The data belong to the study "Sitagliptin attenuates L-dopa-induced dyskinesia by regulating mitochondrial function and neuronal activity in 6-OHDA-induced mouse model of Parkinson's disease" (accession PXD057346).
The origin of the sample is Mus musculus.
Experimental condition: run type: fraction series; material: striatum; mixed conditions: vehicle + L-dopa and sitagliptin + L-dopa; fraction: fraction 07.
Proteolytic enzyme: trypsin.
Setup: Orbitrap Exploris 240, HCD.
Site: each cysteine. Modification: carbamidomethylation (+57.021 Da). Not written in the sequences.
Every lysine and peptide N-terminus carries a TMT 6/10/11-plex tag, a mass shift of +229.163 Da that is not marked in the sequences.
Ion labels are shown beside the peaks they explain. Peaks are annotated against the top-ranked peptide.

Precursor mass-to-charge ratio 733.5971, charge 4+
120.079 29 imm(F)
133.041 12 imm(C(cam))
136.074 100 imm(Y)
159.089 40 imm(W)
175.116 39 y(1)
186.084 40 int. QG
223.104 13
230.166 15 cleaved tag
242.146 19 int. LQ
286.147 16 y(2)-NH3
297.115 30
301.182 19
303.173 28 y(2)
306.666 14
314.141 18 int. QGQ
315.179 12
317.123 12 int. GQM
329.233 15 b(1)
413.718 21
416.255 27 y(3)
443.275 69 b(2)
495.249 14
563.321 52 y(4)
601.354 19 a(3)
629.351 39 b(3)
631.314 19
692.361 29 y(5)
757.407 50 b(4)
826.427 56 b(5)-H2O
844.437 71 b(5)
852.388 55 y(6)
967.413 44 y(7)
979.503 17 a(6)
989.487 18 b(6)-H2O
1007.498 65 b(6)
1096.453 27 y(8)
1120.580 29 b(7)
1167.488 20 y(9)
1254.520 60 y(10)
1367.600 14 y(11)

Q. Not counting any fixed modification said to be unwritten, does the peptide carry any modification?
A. The answer is no.

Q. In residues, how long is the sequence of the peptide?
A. Residues: 22.

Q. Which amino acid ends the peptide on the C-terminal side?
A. R, arginine.

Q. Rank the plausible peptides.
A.
1) VNWQSYLQGQMISAEDCEFIQR - 0.99

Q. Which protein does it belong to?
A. V-type proton ATPase subunit H (Atp6v1h, Q8BVE3), residues 31 to 52.

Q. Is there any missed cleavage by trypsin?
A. No missed cleavages.

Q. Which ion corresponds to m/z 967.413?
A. m/z 967.413 is identified as y(7), representing the last 7 residues (DCEFIQR), charge 1+.